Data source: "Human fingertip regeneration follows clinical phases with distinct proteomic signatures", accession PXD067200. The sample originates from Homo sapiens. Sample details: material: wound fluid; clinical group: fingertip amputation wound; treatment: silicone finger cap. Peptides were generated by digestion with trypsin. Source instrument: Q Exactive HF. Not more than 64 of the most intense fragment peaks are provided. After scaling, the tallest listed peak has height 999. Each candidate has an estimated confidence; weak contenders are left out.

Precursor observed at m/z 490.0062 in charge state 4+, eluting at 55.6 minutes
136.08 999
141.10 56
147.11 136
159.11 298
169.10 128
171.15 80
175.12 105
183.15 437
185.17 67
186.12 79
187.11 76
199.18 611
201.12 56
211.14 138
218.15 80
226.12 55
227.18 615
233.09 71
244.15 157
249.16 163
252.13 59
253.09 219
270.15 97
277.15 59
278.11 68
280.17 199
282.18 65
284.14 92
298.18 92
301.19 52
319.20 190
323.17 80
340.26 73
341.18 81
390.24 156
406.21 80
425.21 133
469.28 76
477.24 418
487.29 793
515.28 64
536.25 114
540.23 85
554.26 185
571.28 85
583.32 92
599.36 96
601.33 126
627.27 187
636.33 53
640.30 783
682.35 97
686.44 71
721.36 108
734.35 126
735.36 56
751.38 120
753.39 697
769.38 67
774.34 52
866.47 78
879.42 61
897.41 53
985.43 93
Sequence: HDTSLKPISVS[Formyl]YNPATAK, 0.80; else HDTSLKPIS[Formyl]VSYNPATAK, 0.05
The peaks do not settle the modification site.
Measured neutral mass: 1955.996 Da
Interpreted peaks, assuming the first:
y1: 147.11
y2: 218.15
y3: 319.20
y4: 390.24
y5: 487.29
y5++: 244.15
y6: 601.33
y8: 879.42
b2: 253.09
b5: 554.26
b6: 682.35
y2-NH3: 201.12
y3-H2O: 301.19
y4-NH3++: 187.11
y5-H2O: 469.28
y6-H2O: 583.32
b5-H2O: 536.25
internal-PAT-H2O: 252.13
internal-PAT: 270.15
internal-PIS-H2O: 280.17
internal-PIS: 298.18
internal-PATA: 341.18
imm. Y: 136.08